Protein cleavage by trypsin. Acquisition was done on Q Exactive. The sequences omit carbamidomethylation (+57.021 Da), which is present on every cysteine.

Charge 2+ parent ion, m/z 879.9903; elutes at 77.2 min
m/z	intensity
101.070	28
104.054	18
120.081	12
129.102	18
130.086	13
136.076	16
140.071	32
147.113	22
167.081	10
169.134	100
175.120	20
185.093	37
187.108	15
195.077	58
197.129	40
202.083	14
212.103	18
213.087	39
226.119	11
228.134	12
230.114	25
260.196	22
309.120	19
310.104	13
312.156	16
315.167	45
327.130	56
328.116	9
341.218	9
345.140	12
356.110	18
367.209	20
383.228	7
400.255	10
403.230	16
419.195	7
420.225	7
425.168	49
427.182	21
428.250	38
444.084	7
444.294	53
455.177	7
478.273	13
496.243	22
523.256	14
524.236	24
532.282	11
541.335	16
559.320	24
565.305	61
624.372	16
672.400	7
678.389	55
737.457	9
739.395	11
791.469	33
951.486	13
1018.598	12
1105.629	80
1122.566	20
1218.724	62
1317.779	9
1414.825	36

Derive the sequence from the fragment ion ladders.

The neutral mass of the precursor (m/z 879.9903, 2+) is 1757.966 Da.

y series, reading in from the C-terminus, initial value water plus a proton (19.018):
y1 147.113: +128.095 = K
y2 260.196: +113.083 = L/I
y4 478.273: +218.077 = a gap that could be A + M(+15.99), or M + S
y5 565.305: +87.032 = S
y6 678.389: +113.084 = L/I
y7 791.469: +113.080 = L/I
y9 1018.598: +227.129 = a gap that could be A + R, or L/I + N, or Q + V
y10 1105.629: +87.031 = S
y11 1218.724: +113.095 = L/I
y12 1317.779: +99.055 = V
y13 1414.825: +97.046 = P
How far from the last y ion to MH+? 344.15 = a stretch of undetermined residues

b-ion series, N-terminus onward, starting at 1.007 (a proton):
b2 230.114: +229.107 = a gap that could be Q + T
b3 345.140: +115.026 = D

Combined: (229.107 Da)DPVLS(227.129 Da)LLS(218.077 Da)LK. These steps give only the mass of each gap. Mass does not tell L from I, so L stands for either.

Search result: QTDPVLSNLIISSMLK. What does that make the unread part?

229.107: QT, 229.106 by calculation
227.129: NL, 227.127 by calculation
218.077: SM, 218.073 by calculation
Peptide mass: 1757.960 Da (calculated).

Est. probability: 99%
Matched peaks: [(147.113, "y1 +K"), (260.196, "y2 +L"), (478.273, "y4 +SM"), (565.305, "y5 +S"), (678.389, "y6 +I"), (791.469, "y7 +I"), (1018.598, "y9 +NL"), (1105.629, "y10 +S"), (1218.724, "y11 +L"), (1317.779, "y12 +V"), (1414.825, "y13 +P"), (230.114, "b2 +QT"), (345.140, "b3 +D"), (129.102, "y1-H2O"), (130.086, "y1-NH3"), (212.103, "b2-H2O"), (213.087, "b2-NH3"), (327.130, "b3-H2O"), (328.116, "b3-NH3"), (425.168, "b4-NH3"), (523.256, "b5-H2O"), (524.236, "b5-NH3"), (951.486, "b9-NH3"), (101.070, "a1"), (169.134, "internal PV-CO"), (197.129, "internal PV"), (202.083, "internal SN"), (228.134, "internal NL"), (312.156, "internal DPV"), (315.167, "internal LSN"), (341.218, "internal NLI"), (419.195, "internal ISSM"), (428.250, "internal LSNL"), (624.372, "internal PVLSNL"), (104.054, "Imm-M")]